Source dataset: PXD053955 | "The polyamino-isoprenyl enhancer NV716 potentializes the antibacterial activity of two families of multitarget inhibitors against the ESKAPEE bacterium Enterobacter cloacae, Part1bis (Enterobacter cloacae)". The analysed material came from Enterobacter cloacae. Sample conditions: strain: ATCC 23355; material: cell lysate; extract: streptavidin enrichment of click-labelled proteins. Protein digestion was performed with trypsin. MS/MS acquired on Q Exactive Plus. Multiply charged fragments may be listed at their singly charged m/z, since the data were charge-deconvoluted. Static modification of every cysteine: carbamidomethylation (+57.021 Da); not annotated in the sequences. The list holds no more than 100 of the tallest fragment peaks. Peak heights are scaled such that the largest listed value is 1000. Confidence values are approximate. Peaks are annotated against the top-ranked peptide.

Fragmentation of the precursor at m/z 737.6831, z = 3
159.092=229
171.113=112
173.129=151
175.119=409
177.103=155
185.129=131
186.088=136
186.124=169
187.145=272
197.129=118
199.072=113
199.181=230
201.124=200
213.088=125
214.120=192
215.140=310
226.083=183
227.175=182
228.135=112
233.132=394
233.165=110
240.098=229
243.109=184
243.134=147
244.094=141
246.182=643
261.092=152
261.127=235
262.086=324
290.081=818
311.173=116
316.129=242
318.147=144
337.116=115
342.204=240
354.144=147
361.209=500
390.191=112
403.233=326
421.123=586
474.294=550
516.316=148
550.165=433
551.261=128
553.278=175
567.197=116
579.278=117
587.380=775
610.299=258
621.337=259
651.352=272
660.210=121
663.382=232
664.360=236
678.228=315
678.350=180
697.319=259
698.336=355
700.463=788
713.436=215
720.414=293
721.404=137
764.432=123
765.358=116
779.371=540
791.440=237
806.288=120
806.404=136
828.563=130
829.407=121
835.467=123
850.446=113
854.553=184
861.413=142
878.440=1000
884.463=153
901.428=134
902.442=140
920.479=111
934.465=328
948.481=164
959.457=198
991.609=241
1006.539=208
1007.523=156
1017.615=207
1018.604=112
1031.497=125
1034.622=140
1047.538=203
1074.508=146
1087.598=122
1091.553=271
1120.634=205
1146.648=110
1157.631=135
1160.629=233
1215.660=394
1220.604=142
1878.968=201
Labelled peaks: 246.18 is y2; 262.09 is a2; 290.08 is b2; 342.20 is internal LLD; 361.21 is y3; 421.12 is b3; 474.29 is y4; 550.17 is b4; 587.38 is y5; 660.21 is b5-H2O; 678.23 is b5; 700.46 is y6; 806.29 is b6; 1034.62 is y8; 1146.65 is y9-NH3
Potential peptides:
- CEMEQQNQEYK[+43.0058]ILLDVK (confidence 90%)
Molecular formula: C93H151N25O33S2
Calculated mass: 2210.0348 Da
Precursor mass error: -3.3 ppm
Intensity explained: 28%
Bonds covered: 11 of 16
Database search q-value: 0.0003